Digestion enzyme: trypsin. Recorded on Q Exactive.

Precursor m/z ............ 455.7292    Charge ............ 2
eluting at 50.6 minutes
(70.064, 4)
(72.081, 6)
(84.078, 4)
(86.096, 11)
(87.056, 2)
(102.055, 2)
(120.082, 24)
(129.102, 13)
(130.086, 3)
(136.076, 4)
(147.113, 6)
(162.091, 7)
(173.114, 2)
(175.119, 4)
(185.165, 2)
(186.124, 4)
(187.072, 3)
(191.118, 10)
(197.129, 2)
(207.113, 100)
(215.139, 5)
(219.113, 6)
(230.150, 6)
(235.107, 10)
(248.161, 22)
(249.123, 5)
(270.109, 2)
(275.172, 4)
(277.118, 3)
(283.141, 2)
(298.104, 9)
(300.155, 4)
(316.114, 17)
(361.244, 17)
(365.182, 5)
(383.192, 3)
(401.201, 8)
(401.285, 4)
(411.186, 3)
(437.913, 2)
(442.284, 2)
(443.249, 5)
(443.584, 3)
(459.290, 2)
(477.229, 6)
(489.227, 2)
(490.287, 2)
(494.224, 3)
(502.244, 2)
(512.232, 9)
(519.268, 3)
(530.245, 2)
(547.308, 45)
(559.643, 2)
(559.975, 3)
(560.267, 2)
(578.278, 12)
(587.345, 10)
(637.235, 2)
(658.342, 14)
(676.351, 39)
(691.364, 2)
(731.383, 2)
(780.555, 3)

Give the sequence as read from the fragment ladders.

Neutral precursor mass: 909.444 Da, from m/z 455.7292 at charge 2+.

y-ion series, C-terminus onward, starting at 19.018 (water plus a proton):
y1 147.113: +128.095 = K
y2 248.161: +101.048 = T
y3 361.244: +113.083 = L/I
y4 490.287: +129.043 = E
y5 547.308: +57.021 = G
y6 676.351: +129.043 = E
Last y -> MH+ (whole peptide): 234.10 = tentatively A + Y, or F + S, or H + P, order unknown

Putting the steps together: [gap 234.10]EGELTK. This is not a full sequence. L = Leu or Ile.

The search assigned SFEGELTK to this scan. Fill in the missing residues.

Gap 234.10 -> SF (234.100)
Its calculated mass is 909.444 Da, and the precursor gives 909.444.

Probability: 0.99
Assignments:
86.096,imm. L/I
102.055,imm. E
120.082,imm. F
129.102,y1-H2O
130.086,y1-NH3
147.113,y1
187.072,internal EG
197.129,internal LT-H2O
207.113,a2
215.139,internal LT
230.150,y2-H2O
235.107,b2
248.161,y2
249.123,internal FE-CO
277.118,internal FE
298.104,internal EGE-H2O
300.155,internal GEL
316.114,internal EGE
361.244,y3
401.201,internal GELT
490.287,y4
547.308,y5
658.342,y6-H2O
676.351,y6